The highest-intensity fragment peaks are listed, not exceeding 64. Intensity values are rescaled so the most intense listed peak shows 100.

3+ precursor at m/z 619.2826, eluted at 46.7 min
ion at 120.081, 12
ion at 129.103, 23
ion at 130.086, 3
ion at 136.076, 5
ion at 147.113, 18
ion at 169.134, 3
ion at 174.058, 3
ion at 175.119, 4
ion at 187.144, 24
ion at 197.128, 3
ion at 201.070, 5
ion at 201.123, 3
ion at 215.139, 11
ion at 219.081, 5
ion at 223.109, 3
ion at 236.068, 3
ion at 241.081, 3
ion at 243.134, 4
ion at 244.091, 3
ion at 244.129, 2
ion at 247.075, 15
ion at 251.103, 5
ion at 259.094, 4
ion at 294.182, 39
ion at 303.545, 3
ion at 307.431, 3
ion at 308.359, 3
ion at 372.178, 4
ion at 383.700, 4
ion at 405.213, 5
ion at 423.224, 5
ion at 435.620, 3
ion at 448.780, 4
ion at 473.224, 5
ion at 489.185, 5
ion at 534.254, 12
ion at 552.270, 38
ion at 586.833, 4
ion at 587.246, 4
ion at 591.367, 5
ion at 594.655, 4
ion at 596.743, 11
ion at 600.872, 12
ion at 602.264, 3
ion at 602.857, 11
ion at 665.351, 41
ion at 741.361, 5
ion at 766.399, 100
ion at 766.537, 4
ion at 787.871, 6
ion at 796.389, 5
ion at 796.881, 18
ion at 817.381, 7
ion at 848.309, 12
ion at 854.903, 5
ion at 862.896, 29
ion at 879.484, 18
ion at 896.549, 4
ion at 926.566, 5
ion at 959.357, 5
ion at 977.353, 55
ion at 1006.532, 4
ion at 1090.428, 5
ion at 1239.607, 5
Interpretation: MDQDKDDQ(+0.98)ITLEEFK
Posterior probability: 99%
Runners-up: nothing close
Molecular formula: C78H122N18O32S; Bond coverage: 11 of 14; Species: Homo sapiens; Neutral mass: 1854.826 Da
Labelled peaks:
ion at 120.081, 12 (imm. F)
ion at 129.103, 23 (y1-H2O)
ion at 130.086, 3 (y1-NH3)
ion at 136.076, 5 (n/a)
ion at 147.113, 18 (y1)
ion at 169.134, 3 (n/a)
ion at 174.058, 3 (n/a)
ion at 175.119, 4 (n/a)
ion at 187.144, 24 (internal IT-CO)
ion at 197.128, 3 (internal IT-H2O)
ion at 201.070, 5 (n/a)
ion at 201.123, 3 (n/a)
ion at 215.139, 11 (internal IT)
ion at 219.081, 5 (a2)
ion at 223.109, 3 (n/a)
ion at 236.068, 3 (n/a)
ion at 241.081, 3 (internal EE-H2O)
ion at 243.134, 4 (internal Q(+0.98)I)
ion at 244.091, 3 (internal DQ)
ion at 244.129, 2 (internal DK)
ion at 247.075, 15 (b2)
ion at 251.103, 5 (n/a)
ion at 259.094, 4 (internal EE)
ion at 294.182, 39 (y2)
ion at 303.545, 3 (n/a)
ion at 307.431, 3 (n/a)
ion at 308.359, 3 (n/a)
ion at 372.178, 4 (internal LEE)
ion at 383.700, 4 (y6++)
ion at 405.213, 5 (y3-H2O)
ion at 423.224, 5 (y3)
ion at 435.620, 3 (n/a)
ion at 448.780, 4 (n/a)
ion at 473.224, 5 (internal TLEE)
ion at 489.185, 5 (b8++)
ion at 534.254, 12 (y4-H2O)
ion at 552.270, 38 (y4)
ion at 586.833, 4 (n/a)
ion at 587.246, 4 (b10-H2O++)
ion at 591.367, 5 (n/a)
ion at 594.655, 4 (n/a)
ion at 596.743, 11 (n/a)
ion at 600.872, 12 (n/a)
ion at 602.264, 3 (n/a)
ion at 602.857, 11 (n/a)
ion at 665.351, 41 (y5)
ion at 741.361, 5 (y12++)
ion at 766.399, 100 (y6)
ion at 766.537, 4 (n/a)
ion at 787.871, 6 (n/a)
ion at 796.389, 5 (n/a)
ion at 796.881, 18 (n/a)
ion at 817.381, 7 (n/a)
ion at 848.309, 12 (b7)
ion at 854.903, 5 (n/a)
ion at 862.896, 29 (y14++)
ion at 879.484, 18 (y7)
ion at 896.549, 4 (n/a)
ion at 926.566, 5 (n/a)
ion at 959.357, 5 (n/a)
ion at 977.353, 55 (b8)
ion at 1006.532, 4 (n/a)
ion at 1090.428, 5 (b9)
ion at 1239.607, 5 (n/a)

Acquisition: The specimen is from Homo sapiens. Digestion of the proteins employed trypsin. Dissociation method: HCD.